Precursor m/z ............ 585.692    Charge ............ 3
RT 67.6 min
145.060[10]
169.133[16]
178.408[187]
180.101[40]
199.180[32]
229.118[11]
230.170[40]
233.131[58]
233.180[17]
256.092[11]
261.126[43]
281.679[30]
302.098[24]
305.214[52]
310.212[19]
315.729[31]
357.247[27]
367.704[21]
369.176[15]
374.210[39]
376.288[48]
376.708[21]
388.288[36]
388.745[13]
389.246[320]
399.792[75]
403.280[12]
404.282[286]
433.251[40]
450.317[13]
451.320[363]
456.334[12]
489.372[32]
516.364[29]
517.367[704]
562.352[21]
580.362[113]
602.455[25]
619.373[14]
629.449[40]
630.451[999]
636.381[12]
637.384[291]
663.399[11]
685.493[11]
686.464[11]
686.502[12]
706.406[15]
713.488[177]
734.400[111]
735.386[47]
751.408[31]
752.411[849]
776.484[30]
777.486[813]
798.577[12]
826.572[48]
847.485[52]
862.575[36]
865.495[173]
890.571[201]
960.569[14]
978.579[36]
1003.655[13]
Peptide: [+304.2071]-VIIM[+15.9949]ILN[+0.9840]GEK[+304.2071], very strong, 99%
Molecular formula: C67[13C]14H141N13[15N]4O22S
Calculated mass: 1754.0509 Da
Matched intensity: 84%
Taxon: Homo sapiens
Measured neutral mass: 1754.054 Da
Order not shown by the fragments: none
Peak assignments: 229.118 is int(LN[+0.9840]), 233.131 is int(IM[+15.9949]-CO), 261.126 is int(IM[+15.9949]), 281.679 is y2-H2O++, 302.098 is int(N[+0.9840]GE), 305.214 is cleaved tag, 367.704 is y4-H2O++, 374.210 is int(IIM[+15.9949]), 376.288 is a1, 376.708 is y4++, 404.282 is b1, 433.251 is y5++, 451.320 is y1, 489.372 is a2, 517.367 is b2, 562.352 is y2-H2O, 580.362 is y2, 602.455 is a3, 619.373 is y3-H2O, 630.451 is b3, 637.384 is y3, 713.488 is b4-CH4SO, 734.400 is y4-H2O, 735.386 is y4-NH3, 752.411 is y4, 777.486 is b4, 826.572 is b5-CH4SO, 847.485 is y5-H2O, 862.575 is a5, 865.495 is y5, 890.571 is b5, 960.569 is y6-H2O, 978.579 is y6, 1003.655 is b6

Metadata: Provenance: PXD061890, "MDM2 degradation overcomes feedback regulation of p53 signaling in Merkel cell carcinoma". Taxon: Homo sapiens. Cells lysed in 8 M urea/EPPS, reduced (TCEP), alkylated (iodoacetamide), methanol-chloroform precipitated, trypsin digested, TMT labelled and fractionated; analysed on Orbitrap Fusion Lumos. Proteins were cut into peptides with trypsin. Acquired on Orbitrap Fusion Lumos with HCD.